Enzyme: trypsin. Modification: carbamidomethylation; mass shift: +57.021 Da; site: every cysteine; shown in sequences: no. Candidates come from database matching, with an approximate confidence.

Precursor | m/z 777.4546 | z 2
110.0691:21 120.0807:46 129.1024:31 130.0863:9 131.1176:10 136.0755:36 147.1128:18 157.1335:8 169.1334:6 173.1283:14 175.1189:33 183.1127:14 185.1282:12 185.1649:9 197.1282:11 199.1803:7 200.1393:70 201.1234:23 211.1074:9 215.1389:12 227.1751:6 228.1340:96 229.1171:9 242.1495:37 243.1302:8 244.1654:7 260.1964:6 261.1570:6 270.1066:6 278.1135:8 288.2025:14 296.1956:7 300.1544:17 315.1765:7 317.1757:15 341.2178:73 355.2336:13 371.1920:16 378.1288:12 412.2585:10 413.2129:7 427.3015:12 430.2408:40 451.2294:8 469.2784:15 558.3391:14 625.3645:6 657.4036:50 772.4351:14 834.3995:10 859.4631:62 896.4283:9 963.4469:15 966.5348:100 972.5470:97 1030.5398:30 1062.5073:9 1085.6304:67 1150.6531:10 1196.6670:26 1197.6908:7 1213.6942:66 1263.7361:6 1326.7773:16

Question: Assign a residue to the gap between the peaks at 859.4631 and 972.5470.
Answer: Measured gap 113.0839 versus residue mass 113.0841: a match to leucine or isoleucine (L/I).

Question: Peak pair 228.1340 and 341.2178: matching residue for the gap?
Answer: The spacing of 113.0838 matches leucine or isoleucine (L/I), whose residue mass is 113.0841.

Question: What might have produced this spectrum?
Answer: NLIQIISDVKPTGR
Match confidence: 99%
Other candidates: none in contention

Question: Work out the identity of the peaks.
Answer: {"y9": 972.5470, "b2": 228.1340, "b3": 341.2178, "a2": 200.1393, "y10": 1085.6304, "y11": 1213.6942, "y8": 859.4631, "y6": 657.4036, "y4": 430.2408, "int IQ": 242.1495, "y1": 175.1189, "y11-NH3": 1196.6670, "int IS": 201.1234, "y12": 1326.7773, "b4": 469.2784, "int IS-CO": 173.1283, "y7": 772.4351, "y5": 558.3391, "int IS-H2O": 183.1127, "int LIQ": 355.2336, "b2-NH3": 211.1074, "y4-NH3": 413.2129, "int LI-CO": 199.1803, "y3-H2O": 315.1765, "int LI": 227.1751}